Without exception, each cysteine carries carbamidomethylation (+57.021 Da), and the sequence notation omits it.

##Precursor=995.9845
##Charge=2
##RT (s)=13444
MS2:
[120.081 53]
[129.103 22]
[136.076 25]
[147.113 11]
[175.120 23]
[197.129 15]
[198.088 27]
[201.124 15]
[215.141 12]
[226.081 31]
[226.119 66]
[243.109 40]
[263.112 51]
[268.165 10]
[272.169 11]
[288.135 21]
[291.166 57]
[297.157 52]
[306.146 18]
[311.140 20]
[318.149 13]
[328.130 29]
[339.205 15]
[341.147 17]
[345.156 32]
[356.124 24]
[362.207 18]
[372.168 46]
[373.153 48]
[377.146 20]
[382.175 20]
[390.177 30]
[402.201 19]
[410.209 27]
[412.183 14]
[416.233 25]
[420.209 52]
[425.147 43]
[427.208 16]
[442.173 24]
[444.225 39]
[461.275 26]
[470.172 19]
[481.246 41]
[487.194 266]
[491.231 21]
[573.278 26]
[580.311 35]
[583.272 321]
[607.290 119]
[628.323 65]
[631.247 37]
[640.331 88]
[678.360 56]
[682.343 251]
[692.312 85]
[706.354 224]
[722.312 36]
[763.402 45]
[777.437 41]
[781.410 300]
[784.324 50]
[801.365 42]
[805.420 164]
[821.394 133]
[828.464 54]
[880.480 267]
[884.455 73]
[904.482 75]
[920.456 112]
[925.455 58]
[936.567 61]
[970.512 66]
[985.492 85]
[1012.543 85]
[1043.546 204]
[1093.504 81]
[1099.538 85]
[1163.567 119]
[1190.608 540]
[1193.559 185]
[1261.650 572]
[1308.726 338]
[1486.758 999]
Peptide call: QNFDPQAFYVVVYEGSK (prob. 0.99)
Molecular formula: C93H131N21O28; Monoisotopic mass: 1989.9472 Da; Precursor mass error: +3.6 ppm; Matched intensity: 64%; Backbone bonds with an ion: 13 of 16; Observed mass: 1989.954 Da; Stretches of unproven order: Q1-N2, P5-Q6, G15-S16
Ions assigned:
ion	m/z
imm(F)	120.081
y1-H2O	129.103
imm(Y)	136.076
y1	147.113
b2-NH3	226.081
internal-PQ	226.119
b2	243.109
y3	291.166
internal-PQA	297.157
internal-FY	311.140
internal-DPQ	341.147
internal-YVV	362.207
b3-H2O	372.168
b3-NH3	373.153
internal-NFD	377.146
internal-AFY	382.175
b3	390.177
y4-H2O	402.201
internal-FYV	410.209
internal-DPQA	412.183
y4	420.209
internal-PQAF	444.225
internal-YVVV	461.275
internal-AFYV	481.246
b4-H2O	487.194
y5	583.272
internal-PQAFY	607.290
y6	682.343
internal-PQAFYV	706.354
y7-H2O	763.402
y7	781.410
b7-NH3	784.324
y8	880.480
y9	1043.546
y10	1190.608
y11	1261.650
y13	1486.758

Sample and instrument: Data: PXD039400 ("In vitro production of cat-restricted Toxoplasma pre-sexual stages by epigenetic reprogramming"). The study's record names Homo sapiens and Toxoplasma gondii RH. Recorded for this sample: strain: RH AP2XII-1 mAID / AP2XI-2 mAID; material: infected human foreskin fibroblast cells; genotype: AP2XII-1 and AP2XI-2 conditional double knockdown (auxin-inducible degron); treatment: indole-3-acetic acid (AP2 depletion); time: 48 h; medium: DMEM with 10% fetal bovine serum. The peptides result from digestion with trypsin. Acquisition instrument: Q Exactive HF.